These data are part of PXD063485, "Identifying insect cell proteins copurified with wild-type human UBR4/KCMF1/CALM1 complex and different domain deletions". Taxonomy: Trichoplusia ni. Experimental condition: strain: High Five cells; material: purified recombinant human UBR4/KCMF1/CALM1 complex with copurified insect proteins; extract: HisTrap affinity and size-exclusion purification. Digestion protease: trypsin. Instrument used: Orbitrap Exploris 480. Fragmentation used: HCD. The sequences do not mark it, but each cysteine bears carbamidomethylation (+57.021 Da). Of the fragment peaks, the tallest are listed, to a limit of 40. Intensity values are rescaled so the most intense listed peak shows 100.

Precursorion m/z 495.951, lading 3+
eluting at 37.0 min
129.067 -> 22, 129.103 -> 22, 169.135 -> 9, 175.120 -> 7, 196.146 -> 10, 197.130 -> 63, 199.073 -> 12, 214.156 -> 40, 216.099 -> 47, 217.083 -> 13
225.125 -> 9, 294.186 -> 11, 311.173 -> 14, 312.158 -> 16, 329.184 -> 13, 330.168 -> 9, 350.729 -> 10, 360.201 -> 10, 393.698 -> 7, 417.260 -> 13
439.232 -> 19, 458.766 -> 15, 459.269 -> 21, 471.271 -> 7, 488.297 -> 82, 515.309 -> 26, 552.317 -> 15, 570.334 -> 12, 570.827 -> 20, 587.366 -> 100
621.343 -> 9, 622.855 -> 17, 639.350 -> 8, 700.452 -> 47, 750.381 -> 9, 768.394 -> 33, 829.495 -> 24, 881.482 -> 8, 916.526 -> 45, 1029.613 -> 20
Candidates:
1) QISQLSEIVANRK	0.99
Mods: none
Elemental formula: C63H112N20O21
Share of listed intensity explained: 81%
Cleavages seen: 9 of 12
Organism: Trichoplusia ni
Precursor neutral mass: 1484.831 Da
Order not fixed by the main ion series: Q1-I2, N11-K13
Marked peaks: y(3) 417.260 | y(4) 488.297 | y(5) 587.366 | y(5) 2+ 294.186 | y(6) 700.452 | y(6) 2+ 350.729 | y(7) 829.495 | y(8) 916.526 | y(8) 2+ 458.766 | y(9) 1029.613 | y(9) 2+ 515.309 | y(11) 2+ 622.855 | b(3) 329.184 | b(5) 570.334 | y(1)-H2O 129.103 | y(4)-NH3 471.271 | y(10)-NH3 2+ 570.827 | b(2)-NH3 225.125 | b(3)-H2O 311.173 | b(3)-NH3 312.158 | b(4)-H2O 439.232 | b(5)-H2O 552.317 | b(6)-H2O 639.350 | b(7)-H2O 768.394 | b(8)-H2O 881.482 | a(2) 214.156 | int SE-H2O 199.073 | int SQ 216.099 | int SE 217.083 | int LSE 330.168